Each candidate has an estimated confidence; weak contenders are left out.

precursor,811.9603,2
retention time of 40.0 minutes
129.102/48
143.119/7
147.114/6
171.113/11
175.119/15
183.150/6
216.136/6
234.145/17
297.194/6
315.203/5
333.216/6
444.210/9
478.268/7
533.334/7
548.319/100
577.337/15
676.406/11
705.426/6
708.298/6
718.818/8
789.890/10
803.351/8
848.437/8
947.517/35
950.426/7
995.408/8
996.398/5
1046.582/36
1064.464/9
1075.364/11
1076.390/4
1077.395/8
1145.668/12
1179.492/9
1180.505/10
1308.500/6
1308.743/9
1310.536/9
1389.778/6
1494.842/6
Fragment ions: y1 (147.11), y2 (234.15), y3 (333.22), y5 (533.33), y7 (705.43), y10 (947.52), y11 (1046.58), y12 (1145.67), y15 (1494.84), b2 (216.14), b3 (315.20), b4 (478.27), b5 (577.34), b6 (676.41), b14 (1389.78), y1-H2O (129.10), b3-H2O (297.19)
Call: KSVYVVGNATASLVSK
How sure: 99%
Other contenders: none in contention
Mods: none | Matched intensity: 45% | Bonds covered: 11 of 15 | Protein: Uroporphyrinogen-III synthase (Mgu, P10746) | Protein positions: 94-109 | Organism: Homo sapiens | Order taken from the database: G7-A9, T10-A11, S12-L13

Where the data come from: The sample under study is from Homo sapiens. Fragmented using HCD.